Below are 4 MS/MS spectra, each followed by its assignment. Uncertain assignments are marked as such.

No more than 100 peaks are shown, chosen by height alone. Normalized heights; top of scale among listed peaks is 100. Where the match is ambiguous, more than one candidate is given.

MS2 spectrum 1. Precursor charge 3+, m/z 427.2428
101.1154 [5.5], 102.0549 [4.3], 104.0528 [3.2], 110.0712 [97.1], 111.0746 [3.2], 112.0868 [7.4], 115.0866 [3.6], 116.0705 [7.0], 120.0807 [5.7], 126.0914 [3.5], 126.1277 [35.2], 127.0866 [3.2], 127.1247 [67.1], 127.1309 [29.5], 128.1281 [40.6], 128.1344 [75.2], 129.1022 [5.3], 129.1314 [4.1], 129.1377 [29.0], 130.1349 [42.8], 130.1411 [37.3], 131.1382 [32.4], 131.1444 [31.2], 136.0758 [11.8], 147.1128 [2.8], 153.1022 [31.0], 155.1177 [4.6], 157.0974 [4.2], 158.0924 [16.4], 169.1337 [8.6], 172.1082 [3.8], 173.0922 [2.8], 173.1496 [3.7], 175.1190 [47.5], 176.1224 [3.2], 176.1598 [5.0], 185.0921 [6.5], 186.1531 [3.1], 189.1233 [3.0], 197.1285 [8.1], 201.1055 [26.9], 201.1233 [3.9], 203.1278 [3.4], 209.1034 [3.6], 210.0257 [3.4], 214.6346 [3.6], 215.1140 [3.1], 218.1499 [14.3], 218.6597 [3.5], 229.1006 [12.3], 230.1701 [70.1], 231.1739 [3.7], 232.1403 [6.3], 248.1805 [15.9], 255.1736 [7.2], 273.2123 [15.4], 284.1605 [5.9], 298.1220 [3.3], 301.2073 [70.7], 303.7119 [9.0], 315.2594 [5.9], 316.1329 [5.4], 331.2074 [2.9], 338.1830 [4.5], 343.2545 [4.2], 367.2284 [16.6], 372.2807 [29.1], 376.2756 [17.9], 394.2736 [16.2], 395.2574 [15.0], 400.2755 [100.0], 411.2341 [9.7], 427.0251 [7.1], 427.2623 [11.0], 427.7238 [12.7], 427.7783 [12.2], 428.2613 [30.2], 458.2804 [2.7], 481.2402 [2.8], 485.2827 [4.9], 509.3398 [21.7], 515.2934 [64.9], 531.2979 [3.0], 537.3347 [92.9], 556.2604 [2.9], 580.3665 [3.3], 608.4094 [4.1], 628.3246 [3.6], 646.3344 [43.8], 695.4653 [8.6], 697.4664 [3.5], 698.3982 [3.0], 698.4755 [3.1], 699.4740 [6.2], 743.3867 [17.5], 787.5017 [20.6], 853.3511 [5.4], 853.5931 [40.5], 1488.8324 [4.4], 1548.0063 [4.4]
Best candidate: (+229.16)-AVHPMSPVGR, 99%
Observed mass: 1278.707 Da | Cleavage: one end was not made by the enzyme | Order taken from the database: none
Peak assignments: 104.0528 imm. M, 110.0712 imm. H, 111.0746 imm. H iso1, 112.0868 imm. R-NH3, 126.1277 tag reporter, 127.1247 tag reporter, 127.1309 tag reporter, 128.1281 tag reporter, 128.1344 tag reporter, 129.1022 internal VG-CO, 129.1314 tag reporter, 129.1377 tag reporter, 130.1349 tag reporter, 130.1411 tag reporter, 131.1382 tag reporter, 131.1444 tag reporter, 157.0974 internal VG, 158.0924 y1-NH3, 169.1337 internal PV-CO, 175.1190 y1, 176.1224 y1 iso1, 185.0921 internal SP, 197.1285 internal PV, 201.1055 internal PM-CO, 214.6346 y4(2+), 215.1140 y2-NH3, 229.1006 internal PM, 230.1701 whole tag, 231.1739 whole tag iso1, 232.1403 y2, 273.2123 a1, 284.1605 internal SPV, 298.1220 internal PMS-H2O, 301.2073 b1, 316.1329 internal PMS, 331.2074 y3, 372.2807 a2, 400.2755 b2, 411.2341 y4-NH3, 509.3398 a3, 515.2934 y5, 537.3347 b3, 628.3246 y6-H2O, 646.3344 y6, 743.3867 y7

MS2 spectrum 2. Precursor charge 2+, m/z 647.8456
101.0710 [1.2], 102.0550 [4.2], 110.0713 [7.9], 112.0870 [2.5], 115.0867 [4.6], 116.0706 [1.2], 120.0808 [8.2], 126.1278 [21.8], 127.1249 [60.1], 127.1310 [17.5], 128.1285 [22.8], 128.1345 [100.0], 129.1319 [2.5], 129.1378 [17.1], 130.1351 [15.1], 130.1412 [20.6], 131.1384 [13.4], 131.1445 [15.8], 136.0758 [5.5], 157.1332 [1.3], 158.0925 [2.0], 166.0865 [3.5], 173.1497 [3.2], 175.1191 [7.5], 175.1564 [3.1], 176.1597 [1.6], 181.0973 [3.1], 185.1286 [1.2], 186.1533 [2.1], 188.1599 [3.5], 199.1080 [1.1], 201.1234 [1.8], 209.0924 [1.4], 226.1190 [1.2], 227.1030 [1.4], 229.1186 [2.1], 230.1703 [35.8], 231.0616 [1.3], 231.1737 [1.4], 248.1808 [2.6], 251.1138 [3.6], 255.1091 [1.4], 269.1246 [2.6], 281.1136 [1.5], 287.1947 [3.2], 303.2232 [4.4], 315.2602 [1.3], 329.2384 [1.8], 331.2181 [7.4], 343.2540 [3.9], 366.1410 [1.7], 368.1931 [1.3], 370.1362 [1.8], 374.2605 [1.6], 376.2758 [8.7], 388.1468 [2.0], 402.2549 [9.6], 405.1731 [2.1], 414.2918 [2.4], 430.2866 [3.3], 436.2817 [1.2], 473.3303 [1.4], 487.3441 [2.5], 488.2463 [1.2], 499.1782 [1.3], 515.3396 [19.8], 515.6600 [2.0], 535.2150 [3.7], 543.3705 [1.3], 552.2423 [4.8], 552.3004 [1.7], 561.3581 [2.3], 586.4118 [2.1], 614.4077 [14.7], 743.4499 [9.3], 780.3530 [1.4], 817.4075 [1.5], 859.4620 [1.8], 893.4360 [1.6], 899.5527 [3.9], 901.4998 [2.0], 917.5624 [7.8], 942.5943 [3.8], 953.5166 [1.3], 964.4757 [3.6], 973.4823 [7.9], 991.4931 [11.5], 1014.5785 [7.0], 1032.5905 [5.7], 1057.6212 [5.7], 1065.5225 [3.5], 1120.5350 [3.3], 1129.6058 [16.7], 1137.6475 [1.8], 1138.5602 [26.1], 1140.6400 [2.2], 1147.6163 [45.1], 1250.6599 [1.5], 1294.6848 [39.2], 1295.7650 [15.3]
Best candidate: (+229.16)-TALVERDDF, 99%
Observed mass: 1293.677 Da | Cleavage: one end was not made by the enzyme | Order taken from the database: none
Peak assignments: 102.0550 imm. E, 112.0870 imm. R-NH3, 120.0808 imm. F, 126.1278 tag reporter, 127.1249 tag reporter, 127.1310 tag reporter, 128.1285 tag reporter, 128.1345 tag reporter, 129.1319 tag reporter, 129.1378 tag reporter, 130.1351 tag reporter, 130.1412 tag reporter, 131.1384 tag reporter, 131.1445 tag reporter, 166.0865 y1, 230.1703 whole tag, 231.1737 whole tag iso1, 281.1136 y2, 303.2232 a1, 331.2181 b1, 374.2605 a2, 402.2549 b2, 487.3441 a3, 515.3396 b3, 535.2150 y4-NH3, 552.2423 y4, 586.4118 a4, 614.4077 b4, 743.4499 b5, 780.3530 y6, 893.4360 y7, 899.5527 b6, 964.4757 y8, 1014.5785 b7, 1129.6058 b8, 1294.6848 p

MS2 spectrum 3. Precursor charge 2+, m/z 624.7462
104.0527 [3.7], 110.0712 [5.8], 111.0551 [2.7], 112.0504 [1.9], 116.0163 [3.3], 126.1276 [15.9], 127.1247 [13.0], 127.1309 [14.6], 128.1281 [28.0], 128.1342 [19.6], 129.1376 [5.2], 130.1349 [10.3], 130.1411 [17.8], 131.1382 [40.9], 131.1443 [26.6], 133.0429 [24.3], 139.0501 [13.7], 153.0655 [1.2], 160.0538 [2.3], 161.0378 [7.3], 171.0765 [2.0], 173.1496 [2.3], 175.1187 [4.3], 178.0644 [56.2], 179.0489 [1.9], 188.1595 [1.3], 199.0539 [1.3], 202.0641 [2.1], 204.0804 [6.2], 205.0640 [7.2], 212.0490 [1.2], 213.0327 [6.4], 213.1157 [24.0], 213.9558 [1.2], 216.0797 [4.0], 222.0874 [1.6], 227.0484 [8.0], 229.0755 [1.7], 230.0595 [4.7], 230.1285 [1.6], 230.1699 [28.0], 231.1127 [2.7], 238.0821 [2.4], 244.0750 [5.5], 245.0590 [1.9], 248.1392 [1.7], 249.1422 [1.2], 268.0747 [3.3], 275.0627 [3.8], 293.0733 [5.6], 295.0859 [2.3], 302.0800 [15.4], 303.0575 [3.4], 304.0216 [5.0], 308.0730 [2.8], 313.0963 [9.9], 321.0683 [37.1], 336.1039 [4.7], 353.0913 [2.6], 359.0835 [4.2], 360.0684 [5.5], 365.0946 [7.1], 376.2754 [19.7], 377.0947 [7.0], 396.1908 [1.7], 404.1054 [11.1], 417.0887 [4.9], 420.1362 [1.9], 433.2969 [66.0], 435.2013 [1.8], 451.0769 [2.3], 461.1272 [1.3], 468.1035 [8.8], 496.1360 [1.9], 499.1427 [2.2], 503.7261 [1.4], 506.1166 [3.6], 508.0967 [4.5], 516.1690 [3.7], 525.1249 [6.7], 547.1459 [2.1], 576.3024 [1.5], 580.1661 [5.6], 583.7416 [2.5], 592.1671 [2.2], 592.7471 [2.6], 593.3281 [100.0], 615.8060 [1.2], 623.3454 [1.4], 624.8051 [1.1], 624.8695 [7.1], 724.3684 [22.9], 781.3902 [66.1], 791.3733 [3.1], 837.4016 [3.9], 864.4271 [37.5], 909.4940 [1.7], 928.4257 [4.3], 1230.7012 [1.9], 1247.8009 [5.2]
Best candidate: C(+57.02)C(+57.02)M(+15.99)GMC(+57.02)GK(+229.16), 99%
Observed mass: 1247.478 Da | Order taken from the database: none
Peak assignments: 104.0527 imm. M, 126.1276 tag reporter, 127.1247 tag reporter, 127.1309 tag reporter, 128.1281 tag reporter, 128.1342 tag reporter, 129.1376 tag reporter, 130.1349 tag reporter, 130.1411 tag reporter, 131.1382 tag reporter, 131.1443 tag reporter, 133.0429 a1, 205.0640 internal M(+15.99)G, 230.1699 whole tag, 293.0733 a2, 303.0575 b2-H2O, 308.0730 internal C(+57.02)M(+15.99), 321.0683 b2, 336.1039 internal M(+15.99)GM, 365.0946 internal C(+57.02)M(+15.99)G, 376.2754 y1, 404.1054 b3-CH4SO, 433.2969 y2, 461.1272 b4-CH4SO, 468.1035 b3, 496.1360 internal C(+57.02)M(+15.99)GM, 525.1249 b4, 576.3024 y3-NH3, 592.1671 b5-CH4SO, 592.7471 p-CH4SO(2+), 593.3281 y3, 724.3684 y4, 781.3902 y5, 864.4271 y6-CH4SO, 928.4257 y6

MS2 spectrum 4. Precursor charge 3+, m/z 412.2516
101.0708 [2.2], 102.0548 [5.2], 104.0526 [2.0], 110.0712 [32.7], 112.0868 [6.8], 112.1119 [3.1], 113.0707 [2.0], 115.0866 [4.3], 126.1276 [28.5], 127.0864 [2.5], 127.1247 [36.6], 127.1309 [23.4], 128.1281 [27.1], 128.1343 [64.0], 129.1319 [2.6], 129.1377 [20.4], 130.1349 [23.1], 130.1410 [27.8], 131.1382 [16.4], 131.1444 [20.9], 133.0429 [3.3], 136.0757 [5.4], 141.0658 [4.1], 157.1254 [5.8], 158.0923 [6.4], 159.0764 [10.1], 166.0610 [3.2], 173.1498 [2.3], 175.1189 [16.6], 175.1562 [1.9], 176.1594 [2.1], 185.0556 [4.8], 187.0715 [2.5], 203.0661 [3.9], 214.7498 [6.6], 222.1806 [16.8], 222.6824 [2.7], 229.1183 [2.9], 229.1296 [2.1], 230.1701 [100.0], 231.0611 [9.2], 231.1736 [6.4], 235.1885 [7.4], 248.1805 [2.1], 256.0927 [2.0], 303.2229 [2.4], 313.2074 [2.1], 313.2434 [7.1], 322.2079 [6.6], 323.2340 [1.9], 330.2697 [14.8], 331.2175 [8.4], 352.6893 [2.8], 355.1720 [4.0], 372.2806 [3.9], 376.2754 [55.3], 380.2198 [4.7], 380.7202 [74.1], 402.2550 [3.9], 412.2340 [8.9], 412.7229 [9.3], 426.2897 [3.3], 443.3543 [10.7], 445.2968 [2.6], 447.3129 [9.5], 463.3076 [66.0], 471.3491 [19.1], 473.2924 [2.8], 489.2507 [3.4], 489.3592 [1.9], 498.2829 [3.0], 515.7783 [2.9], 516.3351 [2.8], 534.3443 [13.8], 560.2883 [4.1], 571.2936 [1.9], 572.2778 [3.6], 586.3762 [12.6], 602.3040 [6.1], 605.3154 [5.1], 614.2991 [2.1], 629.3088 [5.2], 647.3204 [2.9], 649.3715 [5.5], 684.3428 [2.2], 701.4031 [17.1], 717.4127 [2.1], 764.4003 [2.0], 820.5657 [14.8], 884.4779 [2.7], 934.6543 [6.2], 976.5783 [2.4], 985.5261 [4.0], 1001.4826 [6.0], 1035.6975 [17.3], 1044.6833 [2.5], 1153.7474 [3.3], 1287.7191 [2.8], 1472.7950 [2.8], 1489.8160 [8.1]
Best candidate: K(+229.16)LDDASK(+229.16), 80%
Observed mass: 1233.733 Da
Peak assignments: 126.1276 tag reporter, 127.1247 tag reporter, 127.1309 tag reporter, 128.1281 tag reporter, 128.1343 tag reporter, 129.1319 tag reporter, 129.1377 tag reporter, 130.1349 tag reporter, 130.1410 tag reporter, 131.1382 tag reporter, 131.1444 tag reporter, 230.1701 whole tag, 231.1736 whole tag iso1, 330.2697 a1, 376.2754 y1, 443.3543 a2, 445.2968 y2-H2O, 463.3076 y2, 471.3491 b2, 516.3351 y3-H2O, 534.3443 y3, 586.3762 b3, 649.3715 y4, 701.4031 b4, 764.4003 y5

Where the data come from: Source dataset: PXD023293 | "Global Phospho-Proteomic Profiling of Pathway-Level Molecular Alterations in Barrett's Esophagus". Organism(s): Homo sapiens. Cleaved with trypsin. Source instrument: Q Exactive HF-X. The peak lists were processed by MaxQuant, which moves fragments of known charge to their 1+ m/z.